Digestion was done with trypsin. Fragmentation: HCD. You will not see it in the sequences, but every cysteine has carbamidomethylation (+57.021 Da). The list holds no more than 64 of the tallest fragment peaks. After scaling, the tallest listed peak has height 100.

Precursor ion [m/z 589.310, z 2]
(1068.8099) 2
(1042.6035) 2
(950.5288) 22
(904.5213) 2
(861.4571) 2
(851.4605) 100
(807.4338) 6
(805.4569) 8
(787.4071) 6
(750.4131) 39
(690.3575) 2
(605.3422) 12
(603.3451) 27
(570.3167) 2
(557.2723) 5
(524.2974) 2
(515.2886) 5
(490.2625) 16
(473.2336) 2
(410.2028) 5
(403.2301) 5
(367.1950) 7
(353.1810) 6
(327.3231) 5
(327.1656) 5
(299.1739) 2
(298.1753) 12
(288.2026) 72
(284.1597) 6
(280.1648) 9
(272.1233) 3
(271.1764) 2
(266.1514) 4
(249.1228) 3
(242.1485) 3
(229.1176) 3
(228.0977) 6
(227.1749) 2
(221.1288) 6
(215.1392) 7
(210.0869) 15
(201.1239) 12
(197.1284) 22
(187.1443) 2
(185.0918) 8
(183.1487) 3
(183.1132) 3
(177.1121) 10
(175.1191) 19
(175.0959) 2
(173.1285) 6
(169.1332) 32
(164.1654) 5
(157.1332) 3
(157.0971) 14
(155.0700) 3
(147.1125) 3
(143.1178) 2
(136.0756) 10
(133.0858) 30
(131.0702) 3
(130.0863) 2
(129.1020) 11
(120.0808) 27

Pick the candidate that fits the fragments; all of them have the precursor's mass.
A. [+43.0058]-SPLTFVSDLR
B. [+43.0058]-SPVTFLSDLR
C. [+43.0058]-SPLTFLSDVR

B - [+43.0058]-SPVTFLSDLR.

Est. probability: 99%
Explained peaks: 851.46 y7, 288.20 y2, 750.41 y6, 169.13 int(PV-CO), 603.35 y5, 120.08 F immonium, 197.13 int(PV), 950.53 y8, 175.12 y1, 490.26 y4, 210.09 b2-H2O, 298.18 int(PVT), 201.12 int(VT), 280.16 int(PVT-H2O), 367.20 y6-NH3^2, 221.13 int(TF-CO), 228.10 b2, 173.13 int(VT-CO), 557.27 b5-H2O, 410.20 b4-H2O, 327.17 b3, 515.29 y9-H2O^2, 403.23 y3, 249.12 int(TF), 229.12 int(DL), 183.11 int(VT-H2O), 299.17 a3, 473.23 y4-NH3, 271.18 y2-NH3, 524.30 y9^2